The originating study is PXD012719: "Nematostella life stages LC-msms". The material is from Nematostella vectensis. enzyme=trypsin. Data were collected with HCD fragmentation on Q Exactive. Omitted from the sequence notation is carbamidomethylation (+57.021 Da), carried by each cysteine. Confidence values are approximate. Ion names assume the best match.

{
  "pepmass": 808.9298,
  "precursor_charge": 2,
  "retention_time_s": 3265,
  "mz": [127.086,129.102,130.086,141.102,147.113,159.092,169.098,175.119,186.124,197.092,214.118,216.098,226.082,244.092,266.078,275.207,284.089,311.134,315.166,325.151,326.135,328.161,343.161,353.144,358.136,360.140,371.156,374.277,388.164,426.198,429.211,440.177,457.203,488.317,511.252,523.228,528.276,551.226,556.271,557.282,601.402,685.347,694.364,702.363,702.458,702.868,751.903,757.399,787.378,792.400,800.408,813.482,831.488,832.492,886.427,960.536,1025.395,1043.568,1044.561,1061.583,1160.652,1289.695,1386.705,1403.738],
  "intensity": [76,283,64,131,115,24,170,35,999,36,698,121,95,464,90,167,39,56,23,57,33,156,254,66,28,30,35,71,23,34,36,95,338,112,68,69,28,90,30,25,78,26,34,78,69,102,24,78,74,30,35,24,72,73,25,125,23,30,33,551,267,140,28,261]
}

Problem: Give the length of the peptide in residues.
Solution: 14 residues in total.

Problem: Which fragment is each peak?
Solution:
mz,ion
147.113,y1
275.207,y2
374.277,y3
488.317,y4
601.402,y5
831.488,y7
960.536,y8
1061.583,y9
1160.652,y10
1289.695,y11
1403.738,y12
751.903,y13++
214.118,b2
328.161,b3
457.203,b4
556.271,b5
129.102,y1-H2O
130.086,y1-NH3
813.482,y7-H2O
1043.568,y9-H2O
1044.561,y9-NH3
1386.705,y12-NH3
197.092,b2-NH3
311.134,b3-NH3
440.177,b4-NH3
186.124,a2
429.211,a4
528.276,a5
800.408,p-NH3++
216.098,int(NE-CO)
226.082,int(NE-H2O)
244.092,int(NE)
325.151,int(VNE-H2O)
343.161,int(VNE)
360.140,int(TEE)
832.492,y7 iso1

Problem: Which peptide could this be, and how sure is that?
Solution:
  NVNEVTEETLNVKK (prob. 99%)

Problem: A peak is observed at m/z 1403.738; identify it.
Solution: m/z 1403.738: y12, the last 12 residues (NEVTEETLNVKK), charge 1+.